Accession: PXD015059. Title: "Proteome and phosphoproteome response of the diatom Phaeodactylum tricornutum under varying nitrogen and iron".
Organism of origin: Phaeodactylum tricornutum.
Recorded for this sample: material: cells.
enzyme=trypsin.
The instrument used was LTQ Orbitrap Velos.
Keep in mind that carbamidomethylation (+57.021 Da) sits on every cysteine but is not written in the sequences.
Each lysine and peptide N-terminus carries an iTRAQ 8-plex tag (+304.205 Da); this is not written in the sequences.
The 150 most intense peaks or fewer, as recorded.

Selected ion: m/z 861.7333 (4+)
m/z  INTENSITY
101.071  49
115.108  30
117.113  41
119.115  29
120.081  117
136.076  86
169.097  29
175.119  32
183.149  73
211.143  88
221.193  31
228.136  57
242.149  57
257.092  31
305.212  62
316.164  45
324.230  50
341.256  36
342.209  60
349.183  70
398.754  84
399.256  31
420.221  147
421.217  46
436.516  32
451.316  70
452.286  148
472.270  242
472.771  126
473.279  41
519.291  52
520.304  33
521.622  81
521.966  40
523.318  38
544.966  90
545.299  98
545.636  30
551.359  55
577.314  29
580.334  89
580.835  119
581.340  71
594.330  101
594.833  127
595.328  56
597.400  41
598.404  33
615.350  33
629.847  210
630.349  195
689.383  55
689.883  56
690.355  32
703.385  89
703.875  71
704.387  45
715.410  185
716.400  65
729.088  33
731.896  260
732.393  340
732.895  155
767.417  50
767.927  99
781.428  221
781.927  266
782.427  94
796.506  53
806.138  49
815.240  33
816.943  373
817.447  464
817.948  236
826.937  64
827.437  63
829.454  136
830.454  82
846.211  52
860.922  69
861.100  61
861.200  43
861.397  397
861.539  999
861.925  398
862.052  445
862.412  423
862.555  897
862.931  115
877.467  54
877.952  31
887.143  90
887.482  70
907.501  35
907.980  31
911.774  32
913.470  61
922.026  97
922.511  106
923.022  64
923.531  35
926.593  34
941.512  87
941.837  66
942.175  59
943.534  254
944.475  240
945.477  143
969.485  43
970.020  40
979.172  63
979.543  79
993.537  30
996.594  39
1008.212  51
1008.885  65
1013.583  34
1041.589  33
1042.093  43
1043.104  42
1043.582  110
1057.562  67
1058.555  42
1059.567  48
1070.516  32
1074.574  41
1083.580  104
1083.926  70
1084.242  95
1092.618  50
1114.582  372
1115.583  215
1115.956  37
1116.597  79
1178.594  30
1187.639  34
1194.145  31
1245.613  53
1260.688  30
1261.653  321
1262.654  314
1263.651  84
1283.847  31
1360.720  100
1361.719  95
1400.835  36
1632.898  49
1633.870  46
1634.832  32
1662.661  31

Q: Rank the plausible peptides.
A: HGALLM(ox)PFAFGVAPLLQVFGIDNPVVASSR (strong)

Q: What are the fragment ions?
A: 101.071 immonium Q, 115.108 reporter, 117.113 reporter, 119.115 reporter, 169.097 internal AP, 175.119 y1, 183.149 internal PL-CO, 211.143 internal PL, 228.136 internal QV, 242.149 internal LQ, 305.212 tag ion, 316.164 internal PFA, 324.230 internal PLL, 342.209 b4 2+, 349.183 y3, 398.754 b5 2+, 399.256 b5 2+ iso1, 420.221 y4, 452.286 internal PLLQ, 472.270 b6 2+, 472.771 b6 2+ iso1, 519.291 y5, 551.359 internal PLLQV, 594.330 b8 2+, 594.833 b8 2+ iso1, 629.847 b9 2+, 630.349 b9 2+ iso1, 703.385 b10 2+, 715.410 y7, 731.896 b11 2+, 732.393 b11 2+ iso1, 732.895 b11 2+ iso2, 781.428 b12 2+, 781.927 b12 2+ iso1, 782.427 b12 2+ iso2, 796.506 b5, 816.943 b13 2+, 817.447 b13 2+ iso1, 817.948 b13 2+ iso2, 829.454 y8, 830.454 y8 iso1, 922.026 b15 2+, 943.534 b6, 944.475 y9, 945.477 y9 iso1, 1057.562 y10, 1114.582 y11, 1115.583 y11 iso1, 1187.639 b8, 1261.653 y12, 1262.654 y12 iso1, 1263.651 y12 iso2, 1360.720 y13, 1361.719 y13 iso1, 1632.898 b13

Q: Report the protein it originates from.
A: C2 DOCK-type domain-containing protein (PHATR_44084, B5Y5A7), residues 887 to 916.